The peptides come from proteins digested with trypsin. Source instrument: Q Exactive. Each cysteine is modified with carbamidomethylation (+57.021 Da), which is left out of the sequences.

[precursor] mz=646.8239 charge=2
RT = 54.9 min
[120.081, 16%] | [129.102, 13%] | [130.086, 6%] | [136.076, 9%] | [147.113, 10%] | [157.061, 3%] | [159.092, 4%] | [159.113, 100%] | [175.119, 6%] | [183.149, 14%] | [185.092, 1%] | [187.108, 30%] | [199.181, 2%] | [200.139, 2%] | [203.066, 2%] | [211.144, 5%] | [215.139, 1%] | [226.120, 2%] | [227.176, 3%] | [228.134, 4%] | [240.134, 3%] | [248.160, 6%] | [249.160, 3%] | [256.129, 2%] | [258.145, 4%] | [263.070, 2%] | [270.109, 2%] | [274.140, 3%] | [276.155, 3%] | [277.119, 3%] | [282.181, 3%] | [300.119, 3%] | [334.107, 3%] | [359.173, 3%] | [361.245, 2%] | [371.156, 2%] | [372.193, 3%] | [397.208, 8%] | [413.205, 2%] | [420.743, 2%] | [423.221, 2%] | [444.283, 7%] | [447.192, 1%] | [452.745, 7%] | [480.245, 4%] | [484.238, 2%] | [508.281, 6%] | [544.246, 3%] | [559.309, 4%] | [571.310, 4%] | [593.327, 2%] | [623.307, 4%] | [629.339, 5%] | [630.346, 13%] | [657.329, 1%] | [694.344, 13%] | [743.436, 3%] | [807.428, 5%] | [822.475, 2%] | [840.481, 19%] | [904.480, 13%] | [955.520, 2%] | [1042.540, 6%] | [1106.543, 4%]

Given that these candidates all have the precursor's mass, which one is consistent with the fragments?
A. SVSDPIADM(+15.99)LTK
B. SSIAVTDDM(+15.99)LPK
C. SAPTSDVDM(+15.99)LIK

Answer: A, SVSDPIADM(+15.99)LTK. Matched ions (b and y): 12 for A, 2 for B and 2 for C.

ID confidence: firm
Annotation:
- 159.113: a2
- 187.108: b2
- 840.481: y8-CH4SO
- 183.149: int(PI-CO)
- 694.344: y6
- 904.480: y8
- 630.346: y6-CH4SO
- 129.102: y1-H2O
- 147.113: y1
- 397.208: int(DPIA)
- 452.745: y8^2
- 444.283: y4-CH4SO
- 130.086: y1-NH3
- 248.160: y2
- 1042.540: y10-CH4SO
- 508.281: y4
- 211.144: int(PI)
- 807.428: y7
- 559.309: y5-CH4SO
- 623.307: y5
- 1106.543: y10
- 334.107: int(ADM(+15.99))
- 300.119: int(SDP)
- 274.140: b3
- 282.181: int(PIA)
- 544.246: int(PIADM(+15.99))
- 371.156: b4-H2O
- 420.743: y8-CH4SO^2
- 361.245: y3
- 203.066: int(SD)
- 413.205: int(SDPI)
- 263.070: int(DM(+15.99))
- 256.129: b3-H2O
- 447.192: int(IADM(+15.99))
- 657.329: int(PIADM(+15.99)L)
- 215.139: int(LT)